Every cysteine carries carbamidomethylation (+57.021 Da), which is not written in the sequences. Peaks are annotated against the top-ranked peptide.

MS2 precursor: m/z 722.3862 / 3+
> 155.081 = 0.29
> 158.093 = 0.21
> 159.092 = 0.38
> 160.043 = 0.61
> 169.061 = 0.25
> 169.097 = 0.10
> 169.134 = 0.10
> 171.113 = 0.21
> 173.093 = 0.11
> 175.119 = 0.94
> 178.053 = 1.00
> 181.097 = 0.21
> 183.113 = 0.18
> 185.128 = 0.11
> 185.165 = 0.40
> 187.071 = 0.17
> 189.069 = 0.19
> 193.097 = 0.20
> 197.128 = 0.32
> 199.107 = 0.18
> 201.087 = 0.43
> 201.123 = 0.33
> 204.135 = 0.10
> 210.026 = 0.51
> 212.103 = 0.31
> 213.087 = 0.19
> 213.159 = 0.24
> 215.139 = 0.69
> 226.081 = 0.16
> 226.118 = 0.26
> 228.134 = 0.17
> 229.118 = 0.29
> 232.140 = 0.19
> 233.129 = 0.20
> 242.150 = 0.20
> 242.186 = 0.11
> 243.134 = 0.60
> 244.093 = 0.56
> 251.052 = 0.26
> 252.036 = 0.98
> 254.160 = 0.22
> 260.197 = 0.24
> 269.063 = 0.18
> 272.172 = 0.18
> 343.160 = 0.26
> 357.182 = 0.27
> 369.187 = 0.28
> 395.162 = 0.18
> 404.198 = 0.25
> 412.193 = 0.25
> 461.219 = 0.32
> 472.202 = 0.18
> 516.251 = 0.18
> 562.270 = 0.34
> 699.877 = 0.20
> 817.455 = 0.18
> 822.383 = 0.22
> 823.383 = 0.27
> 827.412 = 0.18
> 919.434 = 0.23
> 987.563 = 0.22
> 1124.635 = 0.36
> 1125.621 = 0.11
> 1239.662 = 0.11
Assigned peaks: 175.119: y1 +R; 817.455: y7; 987.563: y9 +GL; 1124.635: y10 +H; 1239.662: y11 +D; 243.134: b2 +IE; 158.093: y1-NH3; 215.139: a2
Candidates:
1. IEAEAVNAKDHGLEVMGLIR | 90%
Explained intensity: 18%; Neutral mass: 2164.137 Da; Order taken from the database: I1-E2, A3-K9, G12-L13, E14-I19

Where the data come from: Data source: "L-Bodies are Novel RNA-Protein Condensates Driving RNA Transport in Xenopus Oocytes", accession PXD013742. Sample origin: Xenopus laevis. Experimental condition: material: oocyte lysate, cross-linked, size-exclusion void-volume fractions; time: stage II oocyte. Proteolytic enzyme: trypsin. Data acquired on Q Exactive.